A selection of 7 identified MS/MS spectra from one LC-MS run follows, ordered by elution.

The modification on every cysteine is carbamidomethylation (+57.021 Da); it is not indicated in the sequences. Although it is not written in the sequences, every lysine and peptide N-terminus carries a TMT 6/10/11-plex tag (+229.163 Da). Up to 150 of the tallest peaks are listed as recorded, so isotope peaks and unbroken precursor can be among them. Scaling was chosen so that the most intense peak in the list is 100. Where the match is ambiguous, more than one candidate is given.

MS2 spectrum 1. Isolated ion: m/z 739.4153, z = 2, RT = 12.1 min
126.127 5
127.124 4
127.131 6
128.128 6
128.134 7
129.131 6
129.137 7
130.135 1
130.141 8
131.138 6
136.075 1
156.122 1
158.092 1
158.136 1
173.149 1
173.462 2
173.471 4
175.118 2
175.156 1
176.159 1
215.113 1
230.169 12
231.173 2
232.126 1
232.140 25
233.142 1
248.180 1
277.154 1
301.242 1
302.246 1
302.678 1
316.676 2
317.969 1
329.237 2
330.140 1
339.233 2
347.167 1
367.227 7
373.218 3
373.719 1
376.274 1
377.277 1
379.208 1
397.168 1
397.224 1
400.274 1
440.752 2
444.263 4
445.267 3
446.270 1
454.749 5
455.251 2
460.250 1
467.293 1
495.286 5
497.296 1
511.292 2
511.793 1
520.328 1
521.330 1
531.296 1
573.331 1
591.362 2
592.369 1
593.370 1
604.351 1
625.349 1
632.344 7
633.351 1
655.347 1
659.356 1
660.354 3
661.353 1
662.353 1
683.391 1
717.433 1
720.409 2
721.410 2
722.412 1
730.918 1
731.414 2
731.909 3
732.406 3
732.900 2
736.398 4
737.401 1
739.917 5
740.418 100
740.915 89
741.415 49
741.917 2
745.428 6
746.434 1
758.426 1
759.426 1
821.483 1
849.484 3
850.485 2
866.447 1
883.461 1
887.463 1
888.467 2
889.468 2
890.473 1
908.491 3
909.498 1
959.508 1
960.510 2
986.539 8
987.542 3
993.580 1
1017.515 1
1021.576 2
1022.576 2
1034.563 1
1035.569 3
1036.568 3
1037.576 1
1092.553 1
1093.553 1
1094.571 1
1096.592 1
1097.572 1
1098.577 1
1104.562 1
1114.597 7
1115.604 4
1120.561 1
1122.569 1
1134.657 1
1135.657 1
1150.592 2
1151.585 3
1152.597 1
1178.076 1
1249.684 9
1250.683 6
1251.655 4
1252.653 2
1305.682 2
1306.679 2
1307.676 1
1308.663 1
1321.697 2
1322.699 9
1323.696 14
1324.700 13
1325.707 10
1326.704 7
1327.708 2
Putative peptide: VN(+0.98)SQVEAGSK
How sure: very likely, 90%
Modified residues: deamidation on N2; Elemental formula: C57[13C]8H110N14[15N]2O22; Calculated mass: 1476.8190 Da
Ions assigned: 126.13 tag reporter, 127.12 tag reporter, 127.13 tag reporter, 128.13 tag reporter, 128.13 tag reporter, 129.13 tag reporter, 129.14 tag reporter, 130.14 tag reporter, 130.14 tag reporter, 131.14 tag reporter, 230.17 intact tag, 231.17 intact tag M+1, 301.24 a1, 302.25 a1 M+1, 329.24 b1, 376.27 y1, 444.26 b2, 520.33 y3, 531.30 b3, 591.36 y4, 592.37 y4 M+1, 593.37 y4 M+2, 659.36 b4, 720.41 y5, 758.43 b5, 887.46 b6, 1034.56 y8

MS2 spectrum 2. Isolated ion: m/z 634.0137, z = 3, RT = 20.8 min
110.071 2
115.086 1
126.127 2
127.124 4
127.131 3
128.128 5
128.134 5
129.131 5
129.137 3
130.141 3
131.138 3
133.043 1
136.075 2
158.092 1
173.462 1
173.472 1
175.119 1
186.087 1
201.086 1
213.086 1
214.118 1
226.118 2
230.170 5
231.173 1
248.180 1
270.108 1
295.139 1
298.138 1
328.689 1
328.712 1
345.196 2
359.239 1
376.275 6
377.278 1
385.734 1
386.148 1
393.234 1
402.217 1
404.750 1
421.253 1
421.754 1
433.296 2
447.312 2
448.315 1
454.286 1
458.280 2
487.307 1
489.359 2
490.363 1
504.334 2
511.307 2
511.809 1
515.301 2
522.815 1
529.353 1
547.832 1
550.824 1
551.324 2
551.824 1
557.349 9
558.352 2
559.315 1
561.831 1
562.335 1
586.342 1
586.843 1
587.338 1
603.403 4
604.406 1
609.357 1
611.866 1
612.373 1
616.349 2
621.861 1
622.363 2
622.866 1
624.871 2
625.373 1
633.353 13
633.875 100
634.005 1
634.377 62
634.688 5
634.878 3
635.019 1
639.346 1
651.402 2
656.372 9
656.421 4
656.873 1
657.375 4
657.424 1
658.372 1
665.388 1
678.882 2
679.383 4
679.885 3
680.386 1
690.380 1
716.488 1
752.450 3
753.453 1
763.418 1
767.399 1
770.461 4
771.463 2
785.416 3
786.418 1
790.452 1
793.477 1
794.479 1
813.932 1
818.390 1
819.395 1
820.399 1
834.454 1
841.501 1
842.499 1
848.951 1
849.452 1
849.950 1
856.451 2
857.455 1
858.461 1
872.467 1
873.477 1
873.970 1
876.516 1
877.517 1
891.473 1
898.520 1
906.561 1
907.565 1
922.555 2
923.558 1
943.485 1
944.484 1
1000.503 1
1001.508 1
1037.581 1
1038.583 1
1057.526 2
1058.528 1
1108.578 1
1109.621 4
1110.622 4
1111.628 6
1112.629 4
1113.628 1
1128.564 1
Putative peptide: DLVVNAGGSAEPAELAR picked at isotope +2
How sure: near certain, 99%
Modified residues: only the fixed ones; Elemental formula: C78[13C]4H137N22[15N]O28; Calculated mass: 1897.0108 Da
Ions assigned: 126.13 tag reporter, 127.12 tag reporter, 127.13 tag reporter, 128.13 tag reporter, 128.13 tag reporter, 129.13 tag reporter, 129.14 tag reporter, 130.14 tag reporter, 131.14 tag reporter, 158.09 y1-NH3, 175.12 y1, 186.09 int AGG, 230.17 intact tag, 231.17 intact tag M+1, 298.14 int AEP, 328.69 y6++, 345.20 b1, 359.24 y3, 458.28 b2, 529.35 a3, 557.35 b3, 558.35 b3 M+1, 559.32 y5, 639.35 y6-NH3, 656.37 y6, 656.42 b4, 657.38 y6 M+1, 657.42 b4 M+1, 658.37 y6 M+2, 752.45 b5-H2O, 753.45 b5-H2O M+1, 767.40 y7-H2O, 770.46 b5, 771.46 b5 M+1, 785.42 y7, 786.42 y7 M+1, 841.50 b6, 842.50 b6 M+1, 856.45 y8, 857.46 y8 M+1, 858.46 y8 M+2, 898.52 b7, 943.49 y9, 944.48 y9 M+1, 1000.50 y10, 1001.51 y10 M+1, 1057.53 y11, 1058.53 y11 M+1, 1128.56 y12

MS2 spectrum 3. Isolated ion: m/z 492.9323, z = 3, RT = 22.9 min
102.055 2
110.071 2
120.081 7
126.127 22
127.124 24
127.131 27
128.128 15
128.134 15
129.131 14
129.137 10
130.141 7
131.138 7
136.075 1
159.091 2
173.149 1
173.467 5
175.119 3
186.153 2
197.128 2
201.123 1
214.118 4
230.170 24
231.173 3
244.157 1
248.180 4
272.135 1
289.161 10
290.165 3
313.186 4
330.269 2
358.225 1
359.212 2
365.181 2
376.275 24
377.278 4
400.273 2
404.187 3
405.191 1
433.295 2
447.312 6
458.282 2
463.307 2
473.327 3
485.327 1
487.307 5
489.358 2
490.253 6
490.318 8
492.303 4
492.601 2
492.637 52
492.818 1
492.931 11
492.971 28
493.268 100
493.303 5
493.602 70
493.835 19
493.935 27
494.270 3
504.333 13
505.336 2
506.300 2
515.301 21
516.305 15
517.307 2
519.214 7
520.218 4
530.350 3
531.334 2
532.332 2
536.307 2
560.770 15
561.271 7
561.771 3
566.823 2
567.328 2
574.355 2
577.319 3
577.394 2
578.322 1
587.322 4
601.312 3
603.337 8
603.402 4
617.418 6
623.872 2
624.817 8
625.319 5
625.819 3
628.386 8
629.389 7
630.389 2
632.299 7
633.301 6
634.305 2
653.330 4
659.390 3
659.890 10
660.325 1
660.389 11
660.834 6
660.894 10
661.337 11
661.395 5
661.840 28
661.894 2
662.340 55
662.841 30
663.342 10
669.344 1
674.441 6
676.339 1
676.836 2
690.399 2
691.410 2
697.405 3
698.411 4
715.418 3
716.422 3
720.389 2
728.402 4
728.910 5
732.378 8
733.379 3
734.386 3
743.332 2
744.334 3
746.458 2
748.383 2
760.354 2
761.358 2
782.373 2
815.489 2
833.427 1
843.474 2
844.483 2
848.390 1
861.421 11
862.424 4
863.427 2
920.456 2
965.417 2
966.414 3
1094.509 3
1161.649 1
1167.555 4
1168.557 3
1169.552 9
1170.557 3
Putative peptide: GLDLSQLDDNR picked at isotope +2
How sure: very likely, 90%
Modified residues: only the fixed ones; Elemental formula: C58[13C]4H104N17[15N]O23; Calculated mass: 1473.7626 Da
Ions assigned: 126.13 tag reporter, 127.12 tag reporter, 127.13 tag reporter, 128.13 tag reporter, 128.13 tag reporter, 129.13 tag reporter, 129.14 tag reporter, 130.14 tag reporter, 131.14 tag reporter, 175.12 y1, 230.17 intact tag, 231.17 intact tag M+1, 272.14 y2-NH3, 289.16 y2, 290.17 y2 M+1, 400.27 b2, 404.19 y3, 405.19 y3 M+1, 487.31 a3, 515.30 b3, 516.31 b3 M+1, 517.31 b3 M+2, 519.21 y4, 520.22 y4 M+1, 628.39 b4, 629.39 b4 M+1, 630.39 b4 M+2, 632.30 y5, 633.30 y5 M+1, 634.31 y5 M+2, 697.41 b5-H2O, 698.41 b5-H2O M+1, 715.42 b5, 716.42 b5 M+1, 743.33 y6-NH3, 744.33 y6-NH3 M+1, 760.35 y6, 761.36 y6 M+1, 843.47 b6, 844.48 b6 M+1

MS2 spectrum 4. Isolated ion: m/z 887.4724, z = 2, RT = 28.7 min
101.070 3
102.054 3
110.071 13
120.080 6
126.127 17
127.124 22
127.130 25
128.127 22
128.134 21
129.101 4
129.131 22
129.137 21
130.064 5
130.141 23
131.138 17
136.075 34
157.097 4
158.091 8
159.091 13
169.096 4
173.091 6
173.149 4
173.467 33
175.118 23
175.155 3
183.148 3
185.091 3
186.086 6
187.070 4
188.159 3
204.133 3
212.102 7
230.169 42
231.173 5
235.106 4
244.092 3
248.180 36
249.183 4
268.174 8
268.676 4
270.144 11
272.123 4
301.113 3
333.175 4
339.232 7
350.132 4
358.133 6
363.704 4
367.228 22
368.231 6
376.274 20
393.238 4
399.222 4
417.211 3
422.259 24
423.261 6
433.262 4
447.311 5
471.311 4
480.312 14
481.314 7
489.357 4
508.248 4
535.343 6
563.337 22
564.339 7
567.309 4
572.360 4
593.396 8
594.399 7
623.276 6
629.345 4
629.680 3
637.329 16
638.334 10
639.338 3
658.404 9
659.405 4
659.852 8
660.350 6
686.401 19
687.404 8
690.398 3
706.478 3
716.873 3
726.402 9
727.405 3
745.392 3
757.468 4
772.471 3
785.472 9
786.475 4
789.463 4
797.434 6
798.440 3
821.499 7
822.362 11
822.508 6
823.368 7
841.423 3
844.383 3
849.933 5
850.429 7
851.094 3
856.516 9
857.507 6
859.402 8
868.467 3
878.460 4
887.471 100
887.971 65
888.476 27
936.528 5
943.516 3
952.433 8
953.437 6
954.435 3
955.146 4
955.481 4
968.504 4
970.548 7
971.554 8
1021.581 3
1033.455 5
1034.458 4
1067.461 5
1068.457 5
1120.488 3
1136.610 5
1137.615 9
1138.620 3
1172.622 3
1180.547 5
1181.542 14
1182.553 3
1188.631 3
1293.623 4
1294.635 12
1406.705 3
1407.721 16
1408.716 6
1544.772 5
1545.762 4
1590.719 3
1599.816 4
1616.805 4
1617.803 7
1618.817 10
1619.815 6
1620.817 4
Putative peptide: HLIIDEADSLFDR picked at isotope +1
How sure: near certain, 99%
Modified residues: only the fixed ones; Elemental formula: C76[13C]4H126N19[15N]O25; Calculated mass: 1771.9308 Da
Ions assigned: 102.05 immonium E, 110.07 immonium H, 120.08 immonium F, 126.13 tag reporter, 127.12 tag reporter, 127.13 tag reporter, 128.13 tag reporter, 128.13 tag reporter, 129.13 tag reporter, 129.14 tag reporter, 130.14 tag reporter, 131.14 tag reporter, 158.09 y1-NH3, 175.12 y1, 230.17 intact tag, 231.17 intact tag M+1, 339.23 a1, 367.23 b1, 368.23 b1 M+1, 480.31 b2, 481.31 b2 M+1, 593.40 b3, 594.40 b3 M+1, 637.33 y5, 638.33 y5 M+1, 639.34 y5 M+2, 706.48 b4, 821.50 b5, 822.51 b5 M+1, 878.46 prec-NH3++, 952.43 y8, 953.44 y8 M+1, 954.44 y8 M+2, 1021.58 b7, 1067.46 y9, 1068.46 y9 M+1, 1136.61 b8, 1137.62 b8 M+1, 1138.62 b8 M+2, 1180.55 y10, 1181.54 y10 M+1, 1182.55 y10 M+2, 1293.62 y11, 1294.64 y11 M+1, 1406.71 y12

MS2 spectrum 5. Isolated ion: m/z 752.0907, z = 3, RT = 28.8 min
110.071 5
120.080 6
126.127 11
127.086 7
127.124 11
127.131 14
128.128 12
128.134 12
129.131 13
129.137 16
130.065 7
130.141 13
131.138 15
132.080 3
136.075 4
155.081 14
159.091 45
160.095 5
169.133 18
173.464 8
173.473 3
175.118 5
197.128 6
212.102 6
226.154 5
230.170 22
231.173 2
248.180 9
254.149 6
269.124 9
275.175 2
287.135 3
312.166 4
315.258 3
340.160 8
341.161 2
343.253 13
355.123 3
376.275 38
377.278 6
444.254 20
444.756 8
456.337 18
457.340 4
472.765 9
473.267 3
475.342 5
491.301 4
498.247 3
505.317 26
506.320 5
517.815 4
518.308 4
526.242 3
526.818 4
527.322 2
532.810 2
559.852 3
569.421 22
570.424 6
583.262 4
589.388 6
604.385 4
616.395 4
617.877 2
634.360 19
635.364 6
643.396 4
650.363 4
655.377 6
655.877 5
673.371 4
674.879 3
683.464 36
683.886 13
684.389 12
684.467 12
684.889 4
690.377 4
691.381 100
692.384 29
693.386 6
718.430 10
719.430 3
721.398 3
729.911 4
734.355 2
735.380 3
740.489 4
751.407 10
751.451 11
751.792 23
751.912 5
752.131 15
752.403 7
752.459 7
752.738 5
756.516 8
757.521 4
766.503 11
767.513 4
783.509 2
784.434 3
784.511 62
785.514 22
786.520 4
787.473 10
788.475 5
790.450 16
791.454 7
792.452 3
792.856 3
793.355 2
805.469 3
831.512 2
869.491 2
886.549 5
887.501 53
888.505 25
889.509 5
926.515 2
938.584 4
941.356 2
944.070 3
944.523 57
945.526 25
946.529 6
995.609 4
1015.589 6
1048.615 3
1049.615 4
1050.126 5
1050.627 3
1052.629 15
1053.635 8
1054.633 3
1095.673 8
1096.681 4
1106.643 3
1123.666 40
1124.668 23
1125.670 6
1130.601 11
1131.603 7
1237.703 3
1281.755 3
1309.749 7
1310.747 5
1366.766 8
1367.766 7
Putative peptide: IIINTPGGGAWGPVGEEK picked at isotope +1
How sure: near certain, 99%
Modified residues: only the fixed ones; Elemental formula: C97[13C]8H167N23[15N]2O29; Calculated mass: 2252.2571 Da
Ions assigned: 126.13 tag reporter, 127.09 int PG-CO, 127.12 tag reporter, 127.13 tag reporter, 128.13 tag reporter, 128.13 tag reporter, 129.13 tag reporter, 129.14 tag reporter, 130.14 tag reporter, 131.14 tag reporter, 155.08 int PG, 159.09 immonium W, 160.10 immonium W M+1, 169.13 int PV-CO, 197.13 int PV, 212.10 int PGG, 230.17 intact tag, 231.17 intact tag M+1, 254.15 int GPV, 269.12 int PGGG, 315.26 a1, 340.16 int PGGGA, 341.16 int WGP, 343.25 b1, 376.28 y1, 377.28 y1 M+1, 444.25 y6++, 444.76 y6++ M+1, 456.34 b2, 457.34 b2 M+1, 472.77 y7++, 473.27 y7++ M+1, 505.32 y2, 506.32 y2 M+1, 526.24 int PGGGAW, 569.42 b3, 570.42 b3 M+1, 634.36 y3, 635.36 y3 M+1, 673.37 y4-H2O, 683.46 b4, 684.47 b4 M+1, 691.38 y4, 692.38 y4 M+1, 693.39 y4 M+2, 735.38 y13++, 756.52 a5, 757.52 a5 M+1, 766.50 b5-H2O, 784.51 b5, 785.51 b5 M+1, 786.52 b5 M+2, 790.45 y5, 791.45 y5 M+1, 792.45 y5 M+2, 869.49 y6-H2O, 887.50 y6, 888.51 y6 M+1, 889.51 y6 M+2, 926.52 y7-H2O, 938.58 b7, 944.52 y7, 945.53 y7 M+1, 946.53 y7 M+2, 995.61 b8, 1052.63 b9, 1053.64 b9 M+1, 1054.63 b9 M+2, 1095.67 a10, 1096.68 a10 M+1, 1106.64 b10-NH3, 1123.67 b10, 1124.67 b10 M+1, 1125.67 b10 M+2, 1130.60 y8, 1131.60 y8 M+1, 1281.76 a11, 1309.75 b11, 1310.75 b11 M+1, 1366.77 b12, 1367.77 b12 M+1

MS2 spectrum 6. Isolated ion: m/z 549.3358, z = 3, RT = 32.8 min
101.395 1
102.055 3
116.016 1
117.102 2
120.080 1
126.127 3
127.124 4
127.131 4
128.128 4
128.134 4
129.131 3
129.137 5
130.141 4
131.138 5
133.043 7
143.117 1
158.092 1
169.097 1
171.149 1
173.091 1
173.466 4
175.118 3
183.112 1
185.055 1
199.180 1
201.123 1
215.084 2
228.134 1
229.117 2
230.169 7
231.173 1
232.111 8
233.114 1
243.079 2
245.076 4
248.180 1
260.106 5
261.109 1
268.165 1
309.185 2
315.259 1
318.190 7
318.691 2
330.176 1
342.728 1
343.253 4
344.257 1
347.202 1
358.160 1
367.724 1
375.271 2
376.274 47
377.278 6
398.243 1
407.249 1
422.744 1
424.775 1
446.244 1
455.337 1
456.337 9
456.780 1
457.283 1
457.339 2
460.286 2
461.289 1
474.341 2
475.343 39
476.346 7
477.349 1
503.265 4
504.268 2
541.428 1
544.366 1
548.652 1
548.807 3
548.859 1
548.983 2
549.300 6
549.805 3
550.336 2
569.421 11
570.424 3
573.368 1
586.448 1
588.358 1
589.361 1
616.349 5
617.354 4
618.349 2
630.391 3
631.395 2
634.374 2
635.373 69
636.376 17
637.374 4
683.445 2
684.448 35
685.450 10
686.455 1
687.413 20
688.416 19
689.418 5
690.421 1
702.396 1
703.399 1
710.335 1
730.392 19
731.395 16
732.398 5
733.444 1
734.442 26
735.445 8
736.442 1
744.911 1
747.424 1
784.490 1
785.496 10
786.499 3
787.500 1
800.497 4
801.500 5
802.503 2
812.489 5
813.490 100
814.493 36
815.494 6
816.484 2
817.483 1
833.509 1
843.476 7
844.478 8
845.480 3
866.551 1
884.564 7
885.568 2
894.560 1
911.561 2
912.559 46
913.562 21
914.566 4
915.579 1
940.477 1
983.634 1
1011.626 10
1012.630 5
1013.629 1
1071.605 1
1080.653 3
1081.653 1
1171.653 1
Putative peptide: SEGLNLIGGLITAR picked at isotope +3
How sure: very likely, 85%
Modified residues: only the fixed ones; Elemental formula: C69[13C]4H128N19[15N]O22; Calculated mass: 1641.9617 Da
Ions assigned: 102.06 immonium E, 126.13 tag reporter, 127.12 tag reporter, 127.13 tag reporter, 128.13 tag reporter, 128.13 tag reporter, 129.13 tag reporter, 129.14 tag reporter, 130.14 tag reporter, 131.14 tag reporter, 158.09 y1-NH3, 175.12 y1, 230.17 intact tag, 231.17 intact tag M+1, 330.18 y3-NH3, 347.20 y3, 446.24 b2, 460.29 y4, 461.29 y4 M+1, 503.27 b3, 504.27 b3 M+1, 573.37 y5, 588.36 a4, 589.36 a4 M+1, 616.35 b4, 617.35 b4 M+1, 630.39 y6, 631.40 y6 M+1, 687.41 y7, 688.42 y7 M+1, 689.42 y7 M+2, 690.42 y7 M+3, 702.40 a5, 703.40 a5 M+1, 730.39 b5, 731.40 b5 M+1, 732.40 b5 M+2, 800.50 y8, 801.50 y8 M+1, 802.50 y8 M+2, 843.48 b6, 844.48 b6 M+1, 845.48 b6 M+2

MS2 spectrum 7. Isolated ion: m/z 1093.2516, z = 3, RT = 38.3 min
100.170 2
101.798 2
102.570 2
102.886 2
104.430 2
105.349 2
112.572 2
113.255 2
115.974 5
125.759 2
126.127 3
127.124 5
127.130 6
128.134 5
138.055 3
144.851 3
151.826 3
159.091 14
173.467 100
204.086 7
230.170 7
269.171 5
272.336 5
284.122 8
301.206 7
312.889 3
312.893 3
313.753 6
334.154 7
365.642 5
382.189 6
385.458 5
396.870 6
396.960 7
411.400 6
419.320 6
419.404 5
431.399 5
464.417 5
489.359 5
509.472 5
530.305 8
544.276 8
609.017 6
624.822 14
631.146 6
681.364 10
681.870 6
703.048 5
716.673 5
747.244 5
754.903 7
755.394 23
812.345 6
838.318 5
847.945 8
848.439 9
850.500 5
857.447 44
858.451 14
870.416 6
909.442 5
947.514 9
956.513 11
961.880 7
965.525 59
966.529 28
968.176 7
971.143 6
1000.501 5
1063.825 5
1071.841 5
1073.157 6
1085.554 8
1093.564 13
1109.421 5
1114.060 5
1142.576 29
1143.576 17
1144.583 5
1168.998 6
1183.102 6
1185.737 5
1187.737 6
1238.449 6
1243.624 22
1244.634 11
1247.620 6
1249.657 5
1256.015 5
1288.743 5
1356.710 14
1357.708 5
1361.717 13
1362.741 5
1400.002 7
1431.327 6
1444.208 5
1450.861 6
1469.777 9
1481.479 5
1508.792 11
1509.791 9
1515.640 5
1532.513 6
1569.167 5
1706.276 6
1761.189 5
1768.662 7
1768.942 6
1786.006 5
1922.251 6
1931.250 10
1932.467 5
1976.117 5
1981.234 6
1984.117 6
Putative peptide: APGGNEPLPEGLFWLLLTGEVPTEQQVR picked at isotope +1
How sure: very likely, 90%
Modified residues: only the fixed ones; Elemental formula: C147[13C]4H235N36[15N]O44; Calculated mass: 3275.7393 Da
Ions assigned: 126.13 tag reporter, 127.12 tag reporter, 127.13 tag reporter, 128.13 tag reporter, 159.09 immonium W, 230.17 intact tag, 284.12 int PEG, 301.21 b1, 530.31 y4, 544.28 int PEGLF, 755.39 b6, 857.45 y7, 858.45 y7 M+1, 947.51 b8-H2O, 956.51 y8, 965.53 b8, 966.53 b8 M+1, 1085.55 y9, 1142.58 y10, 1143.58 y10 M+1, 1144.58 y10 M+2, 1243.62 y11, 1244.63 y11 M+1, 1356.71 y12, 1357.71 y12 M+1, 1361.72 b12, 1469.78 y13, 1508.79 b13, 1509.79 b13 M+1, 1768.94 y15

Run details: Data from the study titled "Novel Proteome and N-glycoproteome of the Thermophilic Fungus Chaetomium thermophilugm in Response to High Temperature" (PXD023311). This one is from Thermochaetoides thermophila. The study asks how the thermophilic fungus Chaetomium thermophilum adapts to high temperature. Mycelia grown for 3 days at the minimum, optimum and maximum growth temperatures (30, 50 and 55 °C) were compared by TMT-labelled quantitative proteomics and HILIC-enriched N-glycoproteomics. Experimental condition: strain: CGMCC 3.17990; material: mycelium; medium: CCM medium; time: 3 days growth; temperature: 30, 50 and 55 °C mixed in one TMT set; fraction: 8. Proteolytic enzyme: trypsin. Acquisition details: instrument Q Exactive Plus, fragmentation HCD.